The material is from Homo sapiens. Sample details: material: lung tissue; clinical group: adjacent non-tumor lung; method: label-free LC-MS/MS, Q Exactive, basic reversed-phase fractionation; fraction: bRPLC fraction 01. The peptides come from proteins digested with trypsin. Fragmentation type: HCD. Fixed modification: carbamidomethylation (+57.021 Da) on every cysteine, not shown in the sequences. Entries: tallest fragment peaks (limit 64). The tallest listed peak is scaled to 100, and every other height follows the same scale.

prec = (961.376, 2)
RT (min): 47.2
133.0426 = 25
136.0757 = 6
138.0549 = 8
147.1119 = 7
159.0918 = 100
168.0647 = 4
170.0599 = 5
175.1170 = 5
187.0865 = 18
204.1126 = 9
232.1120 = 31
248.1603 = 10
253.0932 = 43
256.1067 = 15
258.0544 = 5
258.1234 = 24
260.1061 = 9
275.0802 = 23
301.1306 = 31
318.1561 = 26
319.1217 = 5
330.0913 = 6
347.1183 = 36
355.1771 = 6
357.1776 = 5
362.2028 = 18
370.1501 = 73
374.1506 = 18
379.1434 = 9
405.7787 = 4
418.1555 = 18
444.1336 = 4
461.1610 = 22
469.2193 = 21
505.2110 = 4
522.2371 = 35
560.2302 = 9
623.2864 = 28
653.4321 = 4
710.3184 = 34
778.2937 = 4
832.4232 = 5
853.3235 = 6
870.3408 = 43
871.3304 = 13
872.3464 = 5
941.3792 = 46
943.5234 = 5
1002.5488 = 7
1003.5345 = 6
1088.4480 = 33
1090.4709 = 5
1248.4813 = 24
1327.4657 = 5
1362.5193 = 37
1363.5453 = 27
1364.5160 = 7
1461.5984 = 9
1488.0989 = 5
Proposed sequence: [+43.0058]-AWCVNCFACSTCNTK
Certainty: confident
Chemical formula: C77H116N24O26S4 | Backbone bonds with an ion: 13 of 14 | Protein: LIM and senescent cell antigen-like-containing domain protein 1 (LIMS1, P48059) | Measured neutral mass: 1920.737 Da | Residues the ladder does not order: A1-W2
Peak annotations: W immonium = 159.09, y8 = 941.38, y7 = 870.34, y11 = 1362.52, WC internal = 347.12, y4 = 522.24, y6 = 710.32, y9 = 1088.45, b2 = 301.13, CV-28 internal = 232.11, y5 = 623.29, C(cam) immonium = 133.04, y10 = 1248.48, NC internal = 275.08, b3 = 461.16, CVN internal = 374.15, y3 = 362.20, y2 = 248.16, CFA internal = 379.14, y12 = 1461.60, b4 = 560.23, CV internal = 260.11, y1 = 147.11, y7-17 = 853.32, WC-28 internal = 319.12, y4-17 = 505.21